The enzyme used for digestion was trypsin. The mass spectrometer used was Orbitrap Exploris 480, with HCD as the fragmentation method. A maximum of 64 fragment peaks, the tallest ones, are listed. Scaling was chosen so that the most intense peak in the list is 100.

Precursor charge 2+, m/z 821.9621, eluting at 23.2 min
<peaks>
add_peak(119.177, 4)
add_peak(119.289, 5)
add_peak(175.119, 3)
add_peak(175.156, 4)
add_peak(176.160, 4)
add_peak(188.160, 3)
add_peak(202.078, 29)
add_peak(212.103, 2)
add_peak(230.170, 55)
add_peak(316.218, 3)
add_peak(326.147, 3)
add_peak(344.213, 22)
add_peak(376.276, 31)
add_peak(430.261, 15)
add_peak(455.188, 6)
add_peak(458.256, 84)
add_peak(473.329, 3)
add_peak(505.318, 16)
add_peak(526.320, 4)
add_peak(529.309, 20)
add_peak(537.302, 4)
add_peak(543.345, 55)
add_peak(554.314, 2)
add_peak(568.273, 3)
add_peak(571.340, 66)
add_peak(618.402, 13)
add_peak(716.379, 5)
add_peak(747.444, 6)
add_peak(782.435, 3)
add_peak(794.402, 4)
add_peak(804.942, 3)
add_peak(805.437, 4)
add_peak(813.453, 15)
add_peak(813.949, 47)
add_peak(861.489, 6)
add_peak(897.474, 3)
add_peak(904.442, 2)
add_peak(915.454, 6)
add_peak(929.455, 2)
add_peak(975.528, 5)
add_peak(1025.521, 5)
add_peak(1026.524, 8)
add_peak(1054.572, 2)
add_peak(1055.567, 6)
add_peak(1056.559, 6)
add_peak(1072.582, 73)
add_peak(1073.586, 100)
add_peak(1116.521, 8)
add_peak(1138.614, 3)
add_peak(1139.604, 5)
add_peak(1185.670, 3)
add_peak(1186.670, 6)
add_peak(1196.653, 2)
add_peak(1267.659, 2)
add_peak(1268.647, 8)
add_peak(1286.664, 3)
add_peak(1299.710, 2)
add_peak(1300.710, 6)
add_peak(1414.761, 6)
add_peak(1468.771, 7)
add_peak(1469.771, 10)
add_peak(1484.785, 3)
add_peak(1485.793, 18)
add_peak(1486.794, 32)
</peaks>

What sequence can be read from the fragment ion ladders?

For the precursor at m/z 821.9621 in charge state 2+, the neutral mass is 1641.910 Da.

y ions: C-terminus first, starting mass water plus a proton (19.018):
y1 376.276: +357.258 = K(+229.16)
y2 505.318: +129.042 = E
y3 618.402: +113.084 = L/I
y4 747.444: +129.042 = E
y5 861.489: +114.045 = N
y6 975.528: +114.039 = N
y7 1072.582: +97.054 = P
y8 1185.670: +113.088 = L/I
y9 1299.710: +114.040 = N
Last y ion to MH+: 343.21 = N with the terminal +229.16

From a start of one proton (1.007), the b ions read from the N-terminal end:
b1 344.213: +343.206 = N with the terminal +229.16
b2 458.256: +114.043 = N
b3 571.340: +113.084 = L/I
b5 782.435: +211.095 = possibly N + P
b7 1025.521: +243.086 = possibly D + Q, or E + N, or G + W
b8 1138.614: +113.093 = L/I
b9 1267.659: +129.045 = E
From the end of the b ladder to the whole peptide (MH+, less water): 357.25 = K(+229.16)

The peptide in the match is (tmt)-NNIPNNELEK(tmt), at 1641.909 Da by calculation. Caveat: nothing in these steps tells L from I.

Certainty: secure, 99%
Peak labels: 212.103 -> int PN, 230.170 -> tag ion, 316.218 -> a1, 326.147 -> int PNN, 344.213 -> b1, 376.276 -> y1, 430.261 -> a2, 455.188 -> int PNNE, 458.256 -> b2, 505.318 -> y2, 543.345 -> a3, 554.314 -> b3-NH3, 568.273 -> int PNNEL, 571.340 -> b3, 618.402 -> y3, 747.444 -> y4, 782.435 -> b5, 813.453 -> precursor-NH3++, 861.489 -> y5, 975.528 -> y6, 1025.521 -> b7, 1054.572 -> y7-H2O, 1072.582 -> y7, 1138.614 -> b8, 1185.670 -> y8, 1267.659 -> b9, 1299.710 -> y9